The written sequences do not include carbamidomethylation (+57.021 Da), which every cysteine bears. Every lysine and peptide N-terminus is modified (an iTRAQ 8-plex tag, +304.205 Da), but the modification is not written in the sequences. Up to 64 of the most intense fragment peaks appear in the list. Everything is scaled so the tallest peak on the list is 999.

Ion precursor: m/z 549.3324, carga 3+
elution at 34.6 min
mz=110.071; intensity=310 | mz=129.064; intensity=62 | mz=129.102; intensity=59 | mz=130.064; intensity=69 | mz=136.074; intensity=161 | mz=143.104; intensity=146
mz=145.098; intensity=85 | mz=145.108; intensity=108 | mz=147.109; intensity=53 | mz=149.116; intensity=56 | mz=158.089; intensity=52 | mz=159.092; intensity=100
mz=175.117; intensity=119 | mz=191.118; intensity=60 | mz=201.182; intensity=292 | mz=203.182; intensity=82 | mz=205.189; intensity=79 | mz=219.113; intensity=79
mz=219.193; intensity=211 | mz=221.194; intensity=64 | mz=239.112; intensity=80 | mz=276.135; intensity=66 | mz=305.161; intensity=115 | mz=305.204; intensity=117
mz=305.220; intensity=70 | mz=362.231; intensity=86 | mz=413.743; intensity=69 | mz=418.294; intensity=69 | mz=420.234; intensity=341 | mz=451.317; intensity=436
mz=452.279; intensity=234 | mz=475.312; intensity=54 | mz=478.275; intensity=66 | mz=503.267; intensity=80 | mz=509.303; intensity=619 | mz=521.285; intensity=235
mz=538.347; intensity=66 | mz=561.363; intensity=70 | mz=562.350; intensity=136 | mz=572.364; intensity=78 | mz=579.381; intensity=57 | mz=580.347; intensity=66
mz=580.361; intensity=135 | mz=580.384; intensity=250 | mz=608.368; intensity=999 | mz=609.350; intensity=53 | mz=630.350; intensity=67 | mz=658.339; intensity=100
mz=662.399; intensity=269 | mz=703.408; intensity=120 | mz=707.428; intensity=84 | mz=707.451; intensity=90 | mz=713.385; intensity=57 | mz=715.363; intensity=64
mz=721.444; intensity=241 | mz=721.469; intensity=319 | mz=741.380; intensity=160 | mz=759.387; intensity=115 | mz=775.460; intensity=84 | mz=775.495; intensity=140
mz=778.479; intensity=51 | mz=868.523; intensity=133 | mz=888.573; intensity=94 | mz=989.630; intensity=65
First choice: FGVIFAGAQK (99%)
Elemental formula: C64[13C]14H124N18[15N]2O18
Monoisotopic mass: 1644.9813 Da
Matched intensity: 37%
Cleavages seen: 8 of 9
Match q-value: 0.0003
Fragment matches: 451.32 = y1 | 579.38 = y2 | 707.43 = y4 | 778.48 = y5 | 452.28 = b1 | 509.30 = b2 | 608.37 = b3 | 721.44 = b4 | 868.52 = b5 | 561.36 = y2-H2O | 562.35 = y2-NH3 | 580.38 = a3 | 276.14 = int(FAG)

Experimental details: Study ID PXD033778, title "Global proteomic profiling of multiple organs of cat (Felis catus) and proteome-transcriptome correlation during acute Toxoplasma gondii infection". Origin (species): Felis catus. Sample details: time: 7 days post-infection. The protease used was trypsin. What were the spectra measured on? TripleTOF 5600.